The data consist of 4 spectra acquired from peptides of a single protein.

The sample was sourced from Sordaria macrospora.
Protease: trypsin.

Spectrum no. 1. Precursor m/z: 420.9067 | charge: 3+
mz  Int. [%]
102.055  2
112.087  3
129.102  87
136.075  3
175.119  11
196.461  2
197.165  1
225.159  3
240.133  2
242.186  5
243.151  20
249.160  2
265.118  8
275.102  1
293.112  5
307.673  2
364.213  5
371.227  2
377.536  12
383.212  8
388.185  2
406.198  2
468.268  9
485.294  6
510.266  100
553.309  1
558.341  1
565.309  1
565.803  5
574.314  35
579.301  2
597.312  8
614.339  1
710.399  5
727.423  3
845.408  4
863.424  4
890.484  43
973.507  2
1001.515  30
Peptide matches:
1. LKEYLEGPRR (confidence 0.99)
Assignments:
175.119 → y1
485.294 → y4
243.151 → y4²⁺
614.339 → y5
307.673 → y5²⁺
727.423 → y6
364.213 → y6²⁺
890.484 → y7
510.266 → y8²⁺
574.314 → y9²⁺
383.212 → y9³⁺
242.186 → b2
371.227 → b3
468.268 → y4-NH3
597.312 → y5-NH3
710.399 → y6-NH3
1001.515 → y8-H2O
565.309 → y9-H2O²⁺
565.803 → y9-NH3²⁺
225.159 → b2-NH3
265.118 → internal EY-CO
275.102 → internal EY-H2O
293.112 → internal EY
388.185 → internal EYL-H2O
406.198 → internal EYL
102.055 → E immonium
112.087 → R-NH3 immonium
136.075 → Y immonium

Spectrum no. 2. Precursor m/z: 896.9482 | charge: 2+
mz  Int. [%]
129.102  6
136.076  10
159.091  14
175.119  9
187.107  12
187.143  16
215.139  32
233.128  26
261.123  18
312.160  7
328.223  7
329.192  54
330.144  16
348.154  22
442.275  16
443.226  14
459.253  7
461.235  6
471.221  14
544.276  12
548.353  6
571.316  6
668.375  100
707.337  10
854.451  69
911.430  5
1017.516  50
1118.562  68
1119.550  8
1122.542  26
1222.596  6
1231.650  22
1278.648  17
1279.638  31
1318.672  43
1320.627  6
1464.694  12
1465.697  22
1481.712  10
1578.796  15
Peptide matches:
1. DVPYSLTYWPEIPGR (confidence 0.99)
Assignments:
175.119 → y1
329.192 → y3
442.275 → y4
571.316 → y5
668.375 → y6
854.451 → y7
1017.516 → y8
1118.562 → y9
1231.650 → y10
1318.672 → y11
1578.796 → y13
312.160 → b3
1222.596 → b10
1464.694 → b12
187.107 → a2
187.143 → internal LT-CO
215.139 → internal LT
233.128 → internal PY-CO
261.123 → internal PY
330.144 → internal PYS-H2O
348.154 → internal PYS
136.076 → Y immonium
159.091 → W immonium

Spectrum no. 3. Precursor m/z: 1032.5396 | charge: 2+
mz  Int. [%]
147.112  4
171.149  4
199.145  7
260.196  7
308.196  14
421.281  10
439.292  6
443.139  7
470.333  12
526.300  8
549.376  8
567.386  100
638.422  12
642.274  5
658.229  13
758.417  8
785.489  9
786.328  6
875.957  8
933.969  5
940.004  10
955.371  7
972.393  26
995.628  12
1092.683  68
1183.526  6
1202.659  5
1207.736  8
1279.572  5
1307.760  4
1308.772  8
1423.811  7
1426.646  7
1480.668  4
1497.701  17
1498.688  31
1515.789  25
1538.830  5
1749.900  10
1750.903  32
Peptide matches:
1. GEKPDDDTNPPIFAPPILK (confidence 0.99)
Assignments:
147.112 → y1
260.196 → y2
470.333 → y4
567.386 → y5
638.422 → y6
785.489 → y7
995.628 → y9
1092.683 → y10
1307.760 → y12
1749.900 → y16
642.274 → b6
972.393 → b9
1279.572 → b12
1426.646 → b13
1497.701 → b14
955.371 → b9-NH3
1480.668 → b14-NH3
308.196 → internal PPI
421.281 → internal PPIL
443.139 → internal PDDD
526.300 → internal PPIFA
658.229 → internal PDDDTN

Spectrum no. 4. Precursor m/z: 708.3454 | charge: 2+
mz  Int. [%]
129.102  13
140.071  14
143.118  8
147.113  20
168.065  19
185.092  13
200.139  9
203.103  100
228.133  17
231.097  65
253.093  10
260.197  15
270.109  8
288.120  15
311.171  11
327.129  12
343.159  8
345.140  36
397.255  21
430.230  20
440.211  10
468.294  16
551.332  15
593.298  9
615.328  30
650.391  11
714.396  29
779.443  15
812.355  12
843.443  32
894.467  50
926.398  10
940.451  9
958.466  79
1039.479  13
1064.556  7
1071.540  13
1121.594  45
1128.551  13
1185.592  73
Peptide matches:
1. TEGGIDEVM(ox)AHIK (confidence 0.99)
Assignments:
147.113 → y1
260.197 → y2
397.255 → y3
468.294 → y4
615.328 → y5
714.396 → y6
843.443 → y7
958.466 → y8
1071.540 → y9
1185.592 → y11
593.298 → y11²⁺
231.097 → b2
288.120 → b3
345.140 → b4
129.102 → y1-H2O
551.332 → y5-CH4SO
779.443 → y7-CH4SO
894.467 → y8-CH4SO
940.451 → y8-H2O
1121.594 → y11-CH4SO
270.109 → b3-H2O
327.129 → b4-H2O
440.211 → b5-H2O
203.103 → a2
228.133 → internal GGI
343.159 → internal GGID

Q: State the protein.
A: Glutathione S-transferase (SMACR_12864, A0A8S8ZIX0).

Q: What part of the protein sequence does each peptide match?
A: DVPYSLTYWPEIPGR (84-98), TEGGIDEVMAHIK (119-131), GEKPDDDTNPPIFAPPILK (132-150), LKEYLEGPRR (307-316).

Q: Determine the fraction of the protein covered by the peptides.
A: Sequence coverage: 57/334 residues, 17%.